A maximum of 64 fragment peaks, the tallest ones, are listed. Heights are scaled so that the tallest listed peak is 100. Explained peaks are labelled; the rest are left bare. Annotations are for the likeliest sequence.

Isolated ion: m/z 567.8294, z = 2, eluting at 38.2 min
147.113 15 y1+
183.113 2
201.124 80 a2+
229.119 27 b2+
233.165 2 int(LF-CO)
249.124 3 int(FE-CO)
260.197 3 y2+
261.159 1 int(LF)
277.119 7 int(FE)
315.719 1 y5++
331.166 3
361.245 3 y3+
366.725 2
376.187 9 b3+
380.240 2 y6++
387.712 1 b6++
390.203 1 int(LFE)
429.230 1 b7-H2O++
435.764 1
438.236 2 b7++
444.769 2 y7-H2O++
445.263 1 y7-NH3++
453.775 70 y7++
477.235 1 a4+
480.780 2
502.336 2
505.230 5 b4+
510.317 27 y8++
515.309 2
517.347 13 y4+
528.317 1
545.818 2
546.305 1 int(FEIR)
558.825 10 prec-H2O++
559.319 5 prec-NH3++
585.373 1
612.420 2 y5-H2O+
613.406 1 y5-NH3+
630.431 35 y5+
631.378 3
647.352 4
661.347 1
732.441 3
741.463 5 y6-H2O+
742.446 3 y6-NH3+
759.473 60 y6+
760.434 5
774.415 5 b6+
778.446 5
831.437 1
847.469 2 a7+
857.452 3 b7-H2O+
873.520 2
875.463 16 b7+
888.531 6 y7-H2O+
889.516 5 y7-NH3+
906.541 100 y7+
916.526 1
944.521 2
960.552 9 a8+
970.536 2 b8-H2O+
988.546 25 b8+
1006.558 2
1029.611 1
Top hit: DLFEIRTIK [very strong]
Modifications: none
Elemental formula: C52H87N13O15
Calculated monoisotopic mass: 1133.6445 Da
Error: -0.2 ppm
Intensity explained: 92%
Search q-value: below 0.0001
Observed mass: 1133.644 Da

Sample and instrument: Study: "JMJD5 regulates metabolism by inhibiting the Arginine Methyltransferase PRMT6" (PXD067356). Species in the dataset: Homo sapiens and Mus musculus. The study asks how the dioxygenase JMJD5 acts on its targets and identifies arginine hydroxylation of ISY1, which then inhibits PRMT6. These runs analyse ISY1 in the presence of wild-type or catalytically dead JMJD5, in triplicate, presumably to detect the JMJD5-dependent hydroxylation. Recorded for this sample: genotype: JMJD5 catalytically dead mutant. Protein cleavage by trypsin. The mass spectrometer used was Orbitrap Fusion Lumos, with HCD as the fragmentation method.